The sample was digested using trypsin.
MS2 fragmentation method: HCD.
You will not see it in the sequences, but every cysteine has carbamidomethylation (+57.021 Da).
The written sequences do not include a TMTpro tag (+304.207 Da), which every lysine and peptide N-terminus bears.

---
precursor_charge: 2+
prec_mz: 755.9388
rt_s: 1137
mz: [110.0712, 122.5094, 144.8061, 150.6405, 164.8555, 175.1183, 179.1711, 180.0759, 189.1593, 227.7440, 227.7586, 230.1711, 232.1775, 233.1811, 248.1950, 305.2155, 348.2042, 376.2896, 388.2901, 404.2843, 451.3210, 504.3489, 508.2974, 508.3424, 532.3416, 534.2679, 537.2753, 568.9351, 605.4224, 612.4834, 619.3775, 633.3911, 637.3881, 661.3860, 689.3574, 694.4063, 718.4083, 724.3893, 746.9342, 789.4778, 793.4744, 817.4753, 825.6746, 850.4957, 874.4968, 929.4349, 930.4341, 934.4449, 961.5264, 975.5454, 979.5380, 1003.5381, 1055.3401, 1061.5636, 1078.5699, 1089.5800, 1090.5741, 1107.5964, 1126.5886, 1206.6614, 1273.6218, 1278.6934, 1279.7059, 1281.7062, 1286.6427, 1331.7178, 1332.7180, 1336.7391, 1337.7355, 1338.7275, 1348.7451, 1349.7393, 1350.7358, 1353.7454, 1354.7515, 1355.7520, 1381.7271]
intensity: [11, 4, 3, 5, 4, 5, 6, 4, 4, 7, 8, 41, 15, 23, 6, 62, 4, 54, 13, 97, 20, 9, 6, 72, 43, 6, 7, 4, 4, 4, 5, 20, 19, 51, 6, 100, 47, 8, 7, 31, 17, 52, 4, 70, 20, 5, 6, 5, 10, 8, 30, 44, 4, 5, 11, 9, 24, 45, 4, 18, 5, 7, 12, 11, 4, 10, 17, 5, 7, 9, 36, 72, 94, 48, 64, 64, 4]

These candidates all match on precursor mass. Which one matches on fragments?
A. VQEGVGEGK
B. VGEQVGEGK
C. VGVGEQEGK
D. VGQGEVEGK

A; VQEGVGEGK. Per candidate, the matched b and y ions number 15 for A, 11 for B, 7 for C and 7 for D.

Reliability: firm, 99%
Interpreted peaks: 305.2155 -> intact tag | 376.2896 -> a_1 | 404.2843 -> b_1 | 451.3210 -> y_1 | 504.3489 -> a_2 | 508.3424 -> y_2 | 532.3416 -> b_2 | 619.3775 -> y_3-H2O | 633.3911 -> a_3 | 637.3881 -> y_3 | 661.3860 -> b_3 | 694.4063 -> y_4 | 718.4083 -> b_4 | 746.9342 -> parent-H2O(2+) | 789.4778 -> a_5 | 793.4744 -> y_5 | 817.4753 -> b_5 | 850.4957 -> y_6 | 874.4968 -> b_6 | 961.5264 -> y_7-H2O | 975.5454 -> a_7 | 979.5380 -> y_7 | 1003.5381 -> b_7 | 1089.5800 -> y_8-H2O | 1090.5741 -> y_8-NH3 | 1107.5964 -> y_8